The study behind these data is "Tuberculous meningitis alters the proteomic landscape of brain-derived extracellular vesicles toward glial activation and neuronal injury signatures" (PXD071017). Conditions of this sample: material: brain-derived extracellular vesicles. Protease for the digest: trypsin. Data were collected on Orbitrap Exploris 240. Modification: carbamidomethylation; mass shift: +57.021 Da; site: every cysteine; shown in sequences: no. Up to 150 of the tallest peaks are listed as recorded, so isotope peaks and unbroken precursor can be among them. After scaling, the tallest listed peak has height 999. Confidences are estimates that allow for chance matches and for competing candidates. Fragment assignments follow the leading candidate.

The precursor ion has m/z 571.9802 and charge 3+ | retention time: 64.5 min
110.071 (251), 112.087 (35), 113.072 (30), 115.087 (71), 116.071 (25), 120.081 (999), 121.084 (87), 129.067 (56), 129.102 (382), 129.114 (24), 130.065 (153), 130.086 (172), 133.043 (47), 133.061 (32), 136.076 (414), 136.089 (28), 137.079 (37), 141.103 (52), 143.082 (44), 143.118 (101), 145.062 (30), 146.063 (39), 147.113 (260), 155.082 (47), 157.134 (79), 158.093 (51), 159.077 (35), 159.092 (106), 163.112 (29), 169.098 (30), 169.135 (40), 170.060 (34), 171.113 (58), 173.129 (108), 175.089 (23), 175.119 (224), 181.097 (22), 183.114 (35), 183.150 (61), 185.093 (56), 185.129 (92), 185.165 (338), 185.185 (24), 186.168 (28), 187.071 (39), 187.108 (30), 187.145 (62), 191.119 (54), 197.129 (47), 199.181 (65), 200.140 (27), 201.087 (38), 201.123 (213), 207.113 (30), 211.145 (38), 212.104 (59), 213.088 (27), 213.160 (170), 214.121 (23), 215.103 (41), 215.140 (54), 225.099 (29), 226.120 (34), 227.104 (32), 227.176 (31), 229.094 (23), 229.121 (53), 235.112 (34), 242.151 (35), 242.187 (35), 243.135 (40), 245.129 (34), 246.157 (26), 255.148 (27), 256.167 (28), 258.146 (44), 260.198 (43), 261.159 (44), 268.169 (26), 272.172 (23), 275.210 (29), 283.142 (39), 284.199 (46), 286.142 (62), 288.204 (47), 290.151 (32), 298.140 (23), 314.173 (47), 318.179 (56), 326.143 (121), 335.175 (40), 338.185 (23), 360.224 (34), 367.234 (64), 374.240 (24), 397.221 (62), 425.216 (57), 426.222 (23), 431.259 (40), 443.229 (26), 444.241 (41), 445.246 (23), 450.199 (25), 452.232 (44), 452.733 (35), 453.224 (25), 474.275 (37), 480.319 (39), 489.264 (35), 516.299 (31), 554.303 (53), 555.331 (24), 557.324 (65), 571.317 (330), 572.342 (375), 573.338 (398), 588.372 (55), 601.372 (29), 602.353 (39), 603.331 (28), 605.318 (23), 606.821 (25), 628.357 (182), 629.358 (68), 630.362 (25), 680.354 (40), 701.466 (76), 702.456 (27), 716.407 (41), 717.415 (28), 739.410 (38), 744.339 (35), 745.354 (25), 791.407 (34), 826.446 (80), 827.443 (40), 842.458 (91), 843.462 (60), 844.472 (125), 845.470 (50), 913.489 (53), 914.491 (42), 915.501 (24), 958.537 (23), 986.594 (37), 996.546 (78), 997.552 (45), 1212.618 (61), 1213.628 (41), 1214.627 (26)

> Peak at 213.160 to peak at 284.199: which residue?
Gap: 71.039 | Match: alanine (A) | Residue mass: 71.037

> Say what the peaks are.
ion	m/z
immonium H	110.071
immonium F	120.081
immonium F 13C	121.084
y1-H2O	129.102
y1-NH3	130.086
y1	147.113
a2	185.165
a2 13C	186.168
b2	213.160
y2-H2O	242.187
LAA internal	256.167
GLS internal	258.146
y2	260.198
b3	284.199
AAF internal	290.151
LSH internal	338.185
y3	374.240
y4	489.264
y10-H2O++	554.303
y5	602.353
y11++	606.821
y12++	680.354
y6	739.410
y7	826.446
y7 13C	827.443
y9	996.546
y9 13C	997.552
y11	1212.618
y11 13C	1213.628
y11 13C2	1214.627

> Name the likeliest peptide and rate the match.
VLAAFSEGLSHLDNLK
How sure: confident

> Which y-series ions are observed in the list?
y1, y2, y3, y4, y5, y6, y7, y9, y11 and y12.

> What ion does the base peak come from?
Identity of m/z 120.081: immonium F - the immonium ion of phenylalanine.

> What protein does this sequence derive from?
Hemoglobin subunit beta-1/2 (HBB1, P02057), residues 68 to 83.